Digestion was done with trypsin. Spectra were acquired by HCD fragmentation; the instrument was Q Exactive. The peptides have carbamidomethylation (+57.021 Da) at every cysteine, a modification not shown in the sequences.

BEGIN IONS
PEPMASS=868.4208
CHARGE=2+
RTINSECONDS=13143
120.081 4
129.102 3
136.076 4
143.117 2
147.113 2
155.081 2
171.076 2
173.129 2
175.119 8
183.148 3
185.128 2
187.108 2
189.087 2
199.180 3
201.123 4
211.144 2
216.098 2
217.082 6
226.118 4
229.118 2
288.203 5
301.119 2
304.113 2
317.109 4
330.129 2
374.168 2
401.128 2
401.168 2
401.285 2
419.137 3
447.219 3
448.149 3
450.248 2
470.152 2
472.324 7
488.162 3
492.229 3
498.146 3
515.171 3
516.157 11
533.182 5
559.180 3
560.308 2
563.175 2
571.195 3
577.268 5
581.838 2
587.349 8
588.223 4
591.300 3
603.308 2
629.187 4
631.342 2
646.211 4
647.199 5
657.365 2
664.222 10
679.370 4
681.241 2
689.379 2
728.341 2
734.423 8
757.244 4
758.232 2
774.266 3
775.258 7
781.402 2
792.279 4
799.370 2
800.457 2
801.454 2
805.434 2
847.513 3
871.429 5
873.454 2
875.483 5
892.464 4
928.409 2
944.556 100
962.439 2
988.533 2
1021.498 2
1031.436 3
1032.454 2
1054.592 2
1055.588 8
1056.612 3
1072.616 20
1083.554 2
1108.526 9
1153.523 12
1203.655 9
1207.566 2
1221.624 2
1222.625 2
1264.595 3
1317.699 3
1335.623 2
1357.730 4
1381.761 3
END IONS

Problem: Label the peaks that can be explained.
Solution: y8 = 944.556, y9 = 1072.616, b5-NH3 = 516.157, b6 = 664.222, y10 = 1203.655, y1 = 175.119, y6 = 734.423, y5 = 587.349, y9-NH3 = 1055.588, y4 = 472.324, b7-NH3 = 775.258, b2 = 217.082, y2 = 288.203, b6-NH3 = 647.199, b5 = 533.182, b6-H2O = 646.211, F immonium = 120.081, b7 = 792.279, int SDN = 317.109, int QP = 226.118, y11 = 1317.699, b7-H2O = 774.266, int SDNM = 448.149, b4 = 419.137, b5-H2O = 515.171, int PL-CO = 183.148, y7 = 847.513, a2 = 189.087, y3 = 401.285, int PL = 211.144, y9-H2O = 1054.592, b4-H2O = 401.128, b3 = 304.113, int AI = 185.128

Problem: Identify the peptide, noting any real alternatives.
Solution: {"TDSDNMQPLFDAILR": "very high"}

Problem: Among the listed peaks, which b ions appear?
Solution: b2, b3, b4, b5, b6 and b7.

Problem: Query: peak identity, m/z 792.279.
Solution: m/z 792.279 is due to b7, that is, the first 7 residues (TDSDNMQ), charge 1+.